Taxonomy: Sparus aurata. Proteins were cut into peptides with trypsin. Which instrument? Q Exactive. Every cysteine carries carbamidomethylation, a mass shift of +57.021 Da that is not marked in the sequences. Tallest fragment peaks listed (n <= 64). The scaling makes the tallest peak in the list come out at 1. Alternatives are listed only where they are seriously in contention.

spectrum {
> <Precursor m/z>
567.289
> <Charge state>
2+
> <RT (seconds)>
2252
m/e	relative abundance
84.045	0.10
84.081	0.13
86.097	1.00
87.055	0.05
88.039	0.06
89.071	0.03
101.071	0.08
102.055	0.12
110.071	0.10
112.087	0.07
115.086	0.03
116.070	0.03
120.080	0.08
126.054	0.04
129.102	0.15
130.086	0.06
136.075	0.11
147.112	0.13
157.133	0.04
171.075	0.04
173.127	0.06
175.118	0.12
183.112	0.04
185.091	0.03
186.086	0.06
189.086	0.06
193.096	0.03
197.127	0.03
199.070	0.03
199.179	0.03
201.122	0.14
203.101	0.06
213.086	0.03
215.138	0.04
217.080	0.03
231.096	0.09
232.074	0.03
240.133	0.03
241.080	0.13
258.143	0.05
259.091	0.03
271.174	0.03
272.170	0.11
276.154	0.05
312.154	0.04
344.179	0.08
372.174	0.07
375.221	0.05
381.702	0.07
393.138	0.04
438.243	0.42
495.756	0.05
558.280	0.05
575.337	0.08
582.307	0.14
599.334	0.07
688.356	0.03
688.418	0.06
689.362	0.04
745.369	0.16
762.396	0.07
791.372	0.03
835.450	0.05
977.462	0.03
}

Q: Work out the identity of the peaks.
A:
86.097  immonium L/I
438.243  y7++
745.369  y6-NH3
582.307  y5-NH3
241.080  b2-H2O
175.118  y1
136.075  immonium Y
272.170  y2
231.096  a2
344.179  a3
762.396  y6
372.174  b3
381.702  y6++
112.087  immonium R-NH3
599.334  y5
88.039  immonium D
495.756  y8++
558.280  precursor-H2O++
87.055  immonium N
116.070  a1
259.091  b2

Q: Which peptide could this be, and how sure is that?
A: [Acetyl]-TDIYGNRPR (prob. 0.99)

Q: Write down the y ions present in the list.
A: y1, y2, y5, y6, y7 and y8.

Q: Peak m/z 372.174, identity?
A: The peak at m/z 372.174 belongs to b3, i.e. the first 3 residues (TDI), charge 1+.

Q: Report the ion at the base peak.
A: The ion observed at m/z 86.097 is immonium L/I. It represents the immonium ion of leucine or isoleucine.